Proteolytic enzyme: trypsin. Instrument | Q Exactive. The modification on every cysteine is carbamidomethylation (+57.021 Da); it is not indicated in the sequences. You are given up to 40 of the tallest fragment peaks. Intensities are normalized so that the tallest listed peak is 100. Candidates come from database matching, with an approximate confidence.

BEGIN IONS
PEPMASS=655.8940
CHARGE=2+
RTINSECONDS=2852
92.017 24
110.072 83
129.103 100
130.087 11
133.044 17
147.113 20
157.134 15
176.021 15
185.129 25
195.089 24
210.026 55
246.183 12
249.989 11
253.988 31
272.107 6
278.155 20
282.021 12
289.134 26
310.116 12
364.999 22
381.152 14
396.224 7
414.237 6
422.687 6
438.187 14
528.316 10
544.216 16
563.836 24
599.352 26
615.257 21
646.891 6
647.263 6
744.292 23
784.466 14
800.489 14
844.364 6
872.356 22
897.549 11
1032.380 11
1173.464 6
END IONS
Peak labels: y1 at 147.113 | y2 at 246.183 | y7 at 784.466 | y8 at 897.549 | y10(2+) at 528.316 | y11(2+) at 563.836 | y12(2+) at 599.352 | b2 at 185.129 | b5 at 414.237 | y1-H2O at 129.103 | y1-NH3 at 130.087 | b5-H2O at 396.224 | a2 at 157.134 | prec-H2O(2+) at 646.891
Best candidate: IAAGTLKPNQAVK - secure, 99%
Modified residues: none | Calculated monoisotopic mass: 1309.7718 Da | Explained intensity: 36% | Bonds covered: 7 of 12 | Neutral mass: 1309.773 Da | Residues whose order the peaks leave open: G4-T5, K7-A11
Probable second peptide in the scan: HGDAYAEQCKM (2+, m/z 655.27): b2 at 195.089 | y2 at 278.155 | b3 at 310.116 | b4 at 381.152 | y3 at 438.187 | b5 at 544.216 | b6 at 615.257 | b8 at 872.356